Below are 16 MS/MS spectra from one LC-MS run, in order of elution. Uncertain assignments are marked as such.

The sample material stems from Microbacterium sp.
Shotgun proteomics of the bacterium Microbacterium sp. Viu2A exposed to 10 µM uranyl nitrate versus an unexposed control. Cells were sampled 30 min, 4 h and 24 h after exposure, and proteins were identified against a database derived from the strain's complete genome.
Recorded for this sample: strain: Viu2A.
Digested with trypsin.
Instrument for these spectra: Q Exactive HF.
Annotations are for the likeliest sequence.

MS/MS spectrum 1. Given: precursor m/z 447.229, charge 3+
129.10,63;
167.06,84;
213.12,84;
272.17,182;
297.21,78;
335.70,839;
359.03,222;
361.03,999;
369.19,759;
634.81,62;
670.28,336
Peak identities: 272.17 [y2 +PR]; 335.70 [y5^2 +ERI]; 670.28 [b6]; 369.19 [int. DPR]
Leading candidate: EGDPRDERIPR - 60%
Precursor neutral mass: 1338.665 Da

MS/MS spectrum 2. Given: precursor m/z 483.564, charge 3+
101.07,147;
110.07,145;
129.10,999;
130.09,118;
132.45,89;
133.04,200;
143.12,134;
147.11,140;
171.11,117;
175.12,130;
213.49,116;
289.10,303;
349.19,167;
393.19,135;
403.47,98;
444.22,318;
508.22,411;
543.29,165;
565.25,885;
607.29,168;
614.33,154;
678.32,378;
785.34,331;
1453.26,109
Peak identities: 175.12 [y1 +R]; 393.19 [y3 +AM[Oxidation]]; 508.22 [y4 +D]; 607.29 [y5 +V]; 678.32 [y6 +A]; 444.22 [y4-CH4SO]; 543.29 [y5-CH4SO]; 614.33 [y6-CH4SO]; 101.07 [a2]
Leading candidate: GAKEAADGAAVDAM[Oxidation]R - 90%
Modified residues: oxidation on M14
Calculated mass: 1447.6725 Da
Matched intensity: 34%
Precursor neutral mass: 1447.670 Da
Residues the ladder does not order: G1-A9, A13-M14

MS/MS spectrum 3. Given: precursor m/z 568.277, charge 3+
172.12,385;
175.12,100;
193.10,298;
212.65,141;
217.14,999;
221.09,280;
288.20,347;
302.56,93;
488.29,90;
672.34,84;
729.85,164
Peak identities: 175.12 [y1 +R]; 288.20 [y2 +I]; 488.29 [y4 +AE]; 672.34 [y12^2]; 729.85 [y13^2 +D]; 217.14 [a2]
Leading candidate: MIDSTHSSAERAEIR - 90%
Modified residues: none
Calculated mass: 1701.8104 Da
Matched intensity: 60%
Precursor neutral mass: 1701.809 Da
Residues the ladder does not order: M1-I2, S4-R11, A12-E13

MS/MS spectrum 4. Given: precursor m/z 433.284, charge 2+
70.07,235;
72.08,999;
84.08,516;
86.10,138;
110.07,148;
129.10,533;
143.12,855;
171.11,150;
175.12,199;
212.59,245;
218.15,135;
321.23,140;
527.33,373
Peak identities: 175.12 [y1 +R]; 527.33 [y5]; 321.23 [b3-H2O]; 70.07 [P immonium]; 72.08 [V immonium]; 84.08 [K-NH3 immonium]; 86.10 [L/I immonium]
Leading candidate: KPLPVVGR - 90%
Modified residues: none
Calculated mass: 864.5545 Da
Matched intensity: 56%
Precursor neutral mass: 864.553 Da
Residues the ladder does not order: K1-L3, P4-G7

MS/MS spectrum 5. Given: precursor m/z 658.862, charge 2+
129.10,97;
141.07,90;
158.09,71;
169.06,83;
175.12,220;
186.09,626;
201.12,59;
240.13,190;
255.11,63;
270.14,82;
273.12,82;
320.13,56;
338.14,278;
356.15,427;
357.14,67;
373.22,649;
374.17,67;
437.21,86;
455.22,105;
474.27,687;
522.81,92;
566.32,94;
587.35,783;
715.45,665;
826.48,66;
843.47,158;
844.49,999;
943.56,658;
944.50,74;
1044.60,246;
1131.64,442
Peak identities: 175.12 [y1 +R]; 373.22 [y3 +PT]; 474.27 [y4 +T]; 587.35 [y5 +L]; 715.45 [y6 +K]; 844.49 [y7 +E]; 943.56 [y8 +V]; 1044.60 [y9 +T]; 522.81 [y9^2]; 1131.64 [y10 +S]; 566.32 [y10^2]; 186.09 [b2 +AN]; 273.12 [b3 +S]; 374.17 [b4 +T]; 843.47 [b8]; 944.50 [b9 +T]; 826.48 [y7-H2O]; 169.06 [b2-NH3]; 255.11 [b3-H2O]; 356.15 [b4-H2O]; 357.14 [b4-NH3]; 455.22 [b5-H2O]; 158.09 [a2]; 201.12 [int. TV]
Leading candidate: ANSTVEKLTPTR - 99%
Modified residues: none
Calculated mass: 1315.7096 Da
Matched intensity: 89%
Precursor neutral mass: 1315.709 Da
Residues the ladder does not order: A1-N2, P10-T11

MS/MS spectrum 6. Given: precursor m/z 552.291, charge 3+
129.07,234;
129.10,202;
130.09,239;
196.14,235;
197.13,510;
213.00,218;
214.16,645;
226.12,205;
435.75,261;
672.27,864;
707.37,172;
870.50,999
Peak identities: 870.50 [y7]; 435.75 [y7^2]; 672.27 [b7]; 129.10 [y1-H2O]; 130.09 [y1-NH3]; 707.37 [y13-NH3^2]; 226.12 [int. PQ]
Leading candidate: HSFADGGIPQQKLEK - 60%
Precursor neutral mass: 1653.851 Da

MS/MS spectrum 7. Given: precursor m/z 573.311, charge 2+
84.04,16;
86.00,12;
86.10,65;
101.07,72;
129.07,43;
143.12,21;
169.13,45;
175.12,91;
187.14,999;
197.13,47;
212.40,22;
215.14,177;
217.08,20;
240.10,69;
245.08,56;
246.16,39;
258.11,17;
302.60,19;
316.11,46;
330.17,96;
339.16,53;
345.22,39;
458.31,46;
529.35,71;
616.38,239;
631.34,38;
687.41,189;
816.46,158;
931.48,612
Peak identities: 175.12 [y1 +R]; 246.16 [y2 +A]; 345.22 [y3 +V]; 458.31 [y4 +L]; 529.35 [y5 +A]; 616.38 [y6 +S]; 687.41 [y7 +A]; 816.46 [y8 +E]; 931.48 [y9 +D]; 215.14 [b2 +TL]; 330.17 [b3 +D]; 197.13 [b2-H2O]; 187.14 [a2]; 217.08 [int. DE-CO]; 245.08 [int. DE]; 316.11 [int. DEA]; 84.04 [E-H2O immonium]; 86.10 [L/I immonium]
Leading candidate: TLDEASALVAR - 99%
Modified residues: none
Calculated mass: 1144.6088 Da
Matched intensity: 88%
Precursor neutral mass: 1144.607 Da
Residues the ladder does not order: T1-L2

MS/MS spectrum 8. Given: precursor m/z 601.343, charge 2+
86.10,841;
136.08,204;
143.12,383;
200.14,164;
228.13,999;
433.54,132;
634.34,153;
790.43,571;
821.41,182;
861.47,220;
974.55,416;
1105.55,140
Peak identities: 634.34 [y6]; 790.43 [y8 +GV]; 861.47 [y9 +A]; 974.55 [y10 +L]; 228.13 [b2 +IN]; 200.14 [a2]; 86.10 [L/I immonium]
Leading candidate: INLAGVTVSAEK - 90%
Modified residues: none
Calculated mass: 1200.6714 Da
Matched intensity: 76%
Precursor neutral mass: 1200.671 Da
Residues the ladder does not order: I1-N2, G5-V6, T7-K12

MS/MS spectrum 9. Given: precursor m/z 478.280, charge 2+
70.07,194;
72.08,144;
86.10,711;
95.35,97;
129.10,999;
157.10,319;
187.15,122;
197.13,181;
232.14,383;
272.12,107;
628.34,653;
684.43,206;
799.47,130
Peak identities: 684.43 [y6]; 799.47 [y7 +D]; 157.10 [b2 +GV]; 272.12 [b3 +D]; 129.10 [a2]; 197.13 [int. PV]; 70.07 [P immonium]; 72.08 [V immonium]; 86.10 [L/I immonium]
Leading candidate: GVDPVDIIK - 85%
Modified residues: none
Calculated mass: 954.5386 Da
Matched intensity: 70%
Precursor neutral mass: 954.545 Da
Residues the ladder does not order: G1-V2, P4-K9

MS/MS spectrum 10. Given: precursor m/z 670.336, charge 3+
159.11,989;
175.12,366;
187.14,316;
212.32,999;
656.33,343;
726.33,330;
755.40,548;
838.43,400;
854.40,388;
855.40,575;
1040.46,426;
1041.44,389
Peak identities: 175.12 [y1 +R]; 854.40 [y8]; 1040.46 [y10 +DA]; 656.33 [b6]; 755.40 [b7 +V]; 838.43 [b8-H2O]
Leading candidate: RVDLDGVTIDAGAESYATR - 90%
Modified residues: none
Calculated mass: 2007.9861 Da
Matched intensity: 41%
Precursor neutral mass: 2007.986 Da
Residues the ladder does not order: R1-G6, T8-I9, D10-A11, G12-T18

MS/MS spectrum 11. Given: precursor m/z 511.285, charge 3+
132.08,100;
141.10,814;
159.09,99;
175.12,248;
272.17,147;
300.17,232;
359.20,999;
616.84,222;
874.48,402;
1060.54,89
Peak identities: 175.12 [y1 +R]; 359.20 [y3 +PS]; 616.84 [y11^2]; 300.17 [b2 +IW]; 272.17 [a2]; 159.09 [W immonium]
Leading candidate: IWVAGYIVRDPSR - 90%
Modified residues: none
Calculated mass: 1530.8307 Da
Matched intensity: 58%
Precursor neutral mass: 1530.833 Da
Residues the ladder does not order: I1-W2, V3-D10, P11-S12

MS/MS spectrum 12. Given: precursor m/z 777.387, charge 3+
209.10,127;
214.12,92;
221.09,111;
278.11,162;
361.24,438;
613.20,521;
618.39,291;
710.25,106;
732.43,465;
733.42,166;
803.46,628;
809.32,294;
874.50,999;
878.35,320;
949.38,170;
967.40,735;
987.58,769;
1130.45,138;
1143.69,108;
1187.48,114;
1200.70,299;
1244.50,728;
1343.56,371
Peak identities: 361.24 [y3 +TLK]; 618.39 [y6 +GTV]; 732.43 [y7 +N]; 803.46 [y8 +A]; 874.50 [y9 +A]; 987.58 [y10 +I]; 1143.69 [y12 +GV]; 1200.70 [y13 +G]; 209.10 [b2 +AH]; 613.20 [b5 +EC[Carbamidomethyl]D]; 710.25 [b6 +P]; 809.32 [b7 +V]; 967.40 [b9 +SA]; 1130.45 [b10 +Y]; 1187.48 [b11 +G]; 1244.50 [b12 +G]; 1343.56 [b13 +V]; 878.35 [b8-H2O]; 949.38 [b9-H2O]; 214.12 [int. GGV]; 221.09 [int. YG]; 278.11 [int. YGG]
Leading candidate: AHEC[Carbamidomethyl]DPVSAYGGVIAANGTVTLK - 99%
Modified residues: carbamidomethylation on C4
Calculated mass: 2329.1372 Da
Matched intensity: 98%
Precursor neutral mass: 2329.139 Da
Residues the ladder does not order: A1-H2, E3-D5, S8-A9, G18-V20, T21-K23

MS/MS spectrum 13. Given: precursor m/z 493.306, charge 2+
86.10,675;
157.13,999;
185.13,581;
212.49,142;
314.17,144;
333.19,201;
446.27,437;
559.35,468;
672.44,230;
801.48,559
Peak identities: 333.19 [y3 +TGR]; 446.27 [y4 +L]; 559.35 [y5 +L]; 672.44 [y6 +L]; 801.48 [y7 +E]; 185.13 [b2 +AI]; 314.17 [b3 +E]; 157.13 [a2]; 86.10 [L/I immonium]
Leading candidate: AIELLLTGR - 99%
Modified residues: none
Calculated mass: 984.5968 Da
Matched intensity: 97%
Precursor neutral mass: 984.597 Da
Residues the ladder does not order: A1-I2, T7-R9

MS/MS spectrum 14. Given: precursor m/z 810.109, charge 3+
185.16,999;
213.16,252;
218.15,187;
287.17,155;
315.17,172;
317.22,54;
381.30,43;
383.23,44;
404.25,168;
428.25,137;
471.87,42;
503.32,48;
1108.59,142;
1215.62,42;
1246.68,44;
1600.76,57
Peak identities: 218.15 [y2 +AK]; 317.22 [y3 +V]; 404.25 [y4 +S]; 503.32 [y5 +V]; 1246.68 [y11]; 1108.59 [y21^2]; 213.16 [b2 +LV]; 185.16 [a2]; 315.17 [int. SGGL]
Leading candidate: LVSGGLLLQDADRFPDDIVSVAK - 90%
Modified residues: none
Calculated mass: 2427.3009 Da
Matched intensity: 80%
Precursor neutral mass: 2427.305 Da
Residues the ladder does not order: L1-V2, S3-D12, R13-I18, A22-K23

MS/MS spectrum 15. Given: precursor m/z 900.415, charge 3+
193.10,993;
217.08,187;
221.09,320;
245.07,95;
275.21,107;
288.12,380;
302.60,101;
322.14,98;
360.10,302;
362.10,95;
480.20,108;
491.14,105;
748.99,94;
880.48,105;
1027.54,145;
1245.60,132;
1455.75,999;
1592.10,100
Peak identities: 275.21 [y2 +KK]; 880.48 [y7]; 1027.54 [y8 +F]; 1245.60 [y10 +SM]; 1455.75 [y12 +PL]; 221.09 [b2 +GY]; 322.14 [b3 +T]; 193.10 [a2]; 217.08 [int. TD]; 245.07 [int. DE]; 288.12 [int. TDA]; 360.10 [int. DDE]; 362.10 [int. MDD]; 491.14 [int. MDDE]
Leading candidate: GYTDAVMDDEFPLSMFFETLDKK - 90%
Modified residues: none
Calculated mass: 2698.2183 Da
Matched intensity: 91%
Precursor neutral mass: 2698.223 Da
Residues the ladder does not order: G1-Y2, D4-F11, P12-L13, S14-M15, F17-D21

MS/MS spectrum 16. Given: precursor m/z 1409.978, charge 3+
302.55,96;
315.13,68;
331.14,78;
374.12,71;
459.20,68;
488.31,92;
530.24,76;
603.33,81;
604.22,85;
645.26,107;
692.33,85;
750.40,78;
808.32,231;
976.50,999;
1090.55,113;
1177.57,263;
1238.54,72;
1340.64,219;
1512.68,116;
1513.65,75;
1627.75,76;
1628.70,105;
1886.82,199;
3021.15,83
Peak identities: 488.31 [y4]; 603.33 [y5 +D]; 750.40 [y6 +F]; 976.50 [y8 +PE]; 1090.55 [y9 +N]; 1177.57 [y10 +S]; 1340.64 [y11 +Y]; 1512.68 [y13 +GD]; 331.14 [b3 +SGW]; 459.20 [b4 +Q]; 530.24 [b5 +A]; 645.26 [b6 +D]; 808.32 [b7 +Y]; 1238.54 [b11]; 604.22 [int. PEFDD]; 692.33 [int. PGLYNF]
Leading candidate: SGWQADYPGLYNFLGPLYATGAGSNDGDYSNPEFDDLIK - 90%
Modified residues: none
Calculated mass: 4226.9021 Da
Matched intensity: 78%
Precursor neutral mass: 4226.912 Da
Residues the ladder does not order: S1-W3, P8-Y11, N12-D26, G27-D28, P32-E33, D36-K39